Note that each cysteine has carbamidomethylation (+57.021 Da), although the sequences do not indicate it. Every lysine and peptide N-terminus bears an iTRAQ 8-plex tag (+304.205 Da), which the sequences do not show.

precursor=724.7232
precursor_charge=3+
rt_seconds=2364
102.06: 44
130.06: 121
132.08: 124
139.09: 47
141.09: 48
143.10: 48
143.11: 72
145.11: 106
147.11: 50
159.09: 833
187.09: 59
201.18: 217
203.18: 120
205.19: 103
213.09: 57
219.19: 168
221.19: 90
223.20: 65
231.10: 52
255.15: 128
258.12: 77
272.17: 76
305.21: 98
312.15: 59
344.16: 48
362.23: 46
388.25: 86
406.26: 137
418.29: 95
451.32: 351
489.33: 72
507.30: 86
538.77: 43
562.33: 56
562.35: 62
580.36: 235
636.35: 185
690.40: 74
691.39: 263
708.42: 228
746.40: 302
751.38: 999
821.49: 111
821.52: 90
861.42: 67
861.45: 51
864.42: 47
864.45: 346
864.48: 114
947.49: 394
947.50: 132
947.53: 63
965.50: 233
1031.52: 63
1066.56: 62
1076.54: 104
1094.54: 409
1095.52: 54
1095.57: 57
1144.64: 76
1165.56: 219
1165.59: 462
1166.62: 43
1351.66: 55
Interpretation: TTEDLTEAWLQEK
Probability correct: 99%
PTMs: only the fixed ones
Chemical formula: C82[13C]14H154N22[15N]2O32
Monoisotopic mass: 2171.1571 Da
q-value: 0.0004
Species: Felis catus
Measured neutral mass: 2171.148 Da
Matched peaks: 751.38 [b4+] | 159.09 [imm(W)] | 1165.59 [b8+] | 1094.54 [b7+] | 451.32 [y1+] | 864.45 [b5+] | 691.39 [y3-NH3+] | 580.36 [y2+] | 965.50 [b6+] | 708.42 [y3+] | 636.35 [b3+] | 406.26 [b1+] | 947.50 [b6-H2O+] | 821.49 [y4+] | 1076.54 [b7-H2O+] | 305.21 [cleaved tag] | 507.30 [b2+] | 690.40 [y3-H2O+] | 562.35 [y2-H2O+] | 213.09 [int(TE-H2O)] | 1351.66 [b9+] | 231.10 [int(TE)] | 102.06 [imm(E)]

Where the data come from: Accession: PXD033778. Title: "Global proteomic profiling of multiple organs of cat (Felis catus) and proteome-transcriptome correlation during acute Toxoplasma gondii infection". Sample: Felis catus. The sample: time: 7 days post-infection. Enzyme used for proteolysis: trypsin. MS instrument: TripleTOF 5600.